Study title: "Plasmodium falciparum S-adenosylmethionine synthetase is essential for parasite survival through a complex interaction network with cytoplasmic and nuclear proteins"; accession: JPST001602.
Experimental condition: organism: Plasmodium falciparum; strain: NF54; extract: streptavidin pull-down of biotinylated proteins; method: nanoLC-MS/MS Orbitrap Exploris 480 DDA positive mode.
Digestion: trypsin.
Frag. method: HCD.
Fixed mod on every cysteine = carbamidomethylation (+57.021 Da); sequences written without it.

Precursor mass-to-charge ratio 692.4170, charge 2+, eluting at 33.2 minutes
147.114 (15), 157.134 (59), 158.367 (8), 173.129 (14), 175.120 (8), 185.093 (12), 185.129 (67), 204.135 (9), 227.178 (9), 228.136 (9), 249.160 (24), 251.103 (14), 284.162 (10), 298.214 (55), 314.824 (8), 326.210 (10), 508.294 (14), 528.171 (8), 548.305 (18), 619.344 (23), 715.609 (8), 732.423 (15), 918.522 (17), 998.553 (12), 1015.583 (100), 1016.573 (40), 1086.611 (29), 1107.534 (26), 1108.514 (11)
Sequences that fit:
- AIIAPSVLASNISK, secure
PTMs: none
Calculated monoisotopic mass: 1382.8133 Da
Matched intensity: 71%
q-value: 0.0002
Observed mass: 1382.819 Da
Peaks accounted for: 147.114 is y1, 157.134 is a2, 185.093 is internal PS, 185.129 is b2, 227.178 is internal II, 228.136 is internal NI, 284.162 is internal PSV, 298.214 is b3, 508.294 is y10(2+), 548.305 is y5, 619.344 is y6, 732.423 is y7, 918.522 is y9, 998.553 is y10-NH3, 1015.583 is y10, 1086.611 is y11